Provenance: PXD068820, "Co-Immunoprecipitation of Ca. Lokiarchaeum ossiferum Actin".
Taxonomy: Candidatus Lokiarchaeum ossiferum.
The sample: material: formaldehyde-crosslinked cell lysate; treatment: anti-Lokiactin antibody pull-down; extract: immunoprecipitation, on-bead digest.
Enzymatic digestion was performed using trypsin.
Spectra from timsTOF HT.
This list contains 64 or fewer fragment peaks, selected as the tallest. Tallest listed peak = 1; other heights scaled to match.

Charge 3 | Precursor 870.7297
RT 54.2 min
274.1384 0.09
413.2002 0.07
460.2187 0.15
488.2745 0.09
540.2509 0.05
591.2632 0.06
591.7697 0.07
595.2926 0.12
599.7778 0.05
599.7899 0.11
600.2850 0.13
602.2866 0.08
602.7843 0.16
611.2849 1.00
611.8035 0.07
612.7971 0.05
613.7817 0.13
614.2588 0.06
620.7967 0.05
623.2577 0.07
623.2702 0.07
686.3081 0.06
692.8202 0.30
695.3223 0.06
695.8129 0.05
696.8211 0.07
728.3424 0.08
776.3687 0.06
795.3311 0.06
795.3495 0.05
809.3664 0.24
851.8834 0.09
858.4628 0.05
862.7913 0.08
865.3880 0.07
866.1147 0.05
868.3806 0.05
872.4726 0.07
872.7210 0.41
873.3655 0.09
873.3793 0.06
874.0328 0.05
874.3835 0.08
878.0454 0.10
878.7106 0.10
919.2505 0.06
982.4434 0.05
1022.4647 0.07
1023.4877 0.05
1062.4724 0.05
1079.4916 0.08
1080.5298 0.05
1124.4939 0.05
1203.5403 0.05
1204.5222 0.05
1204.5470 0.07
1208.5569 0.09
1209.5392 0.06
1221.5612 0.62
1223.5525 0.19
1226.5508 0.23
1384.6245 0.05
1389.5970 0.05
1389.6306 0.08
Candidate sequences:
  SVSLTC(cam)M(ox)INGFYPSDISVEW(diox)EK 0.85
Modifications: carbamidomethylation on C6, oxidation on M7 and dioxidation on W20 | Precursor mass error: +0.3 ppm | Matched intensity: 50% | Backbone bonds with an ion: 11 of 21 | Order not fixed by the main ion series: S1-S3, L4-T5, C6-M7, S14-I16, S17-V18, E19-K22
Identified fragments:
y4	623.27
y6	809.37
y9	1124.49
y10	1221.56
y10^2	611.28
y11	1384.62
y11^2	692.82
y14^2	851.88
b3	274.14
b5	488.27
b7	795.33
b9	1022.46
b10	1079.49
b11	1226.55
b12	1389.63
y10-H2O	1203.54
y10-NH3	1204.55
y10-H2O^2	602.29
b10-NH3	1062.47
b11-H2O	1208.56
b11-NH3	1209.54
internal PSDI	413.20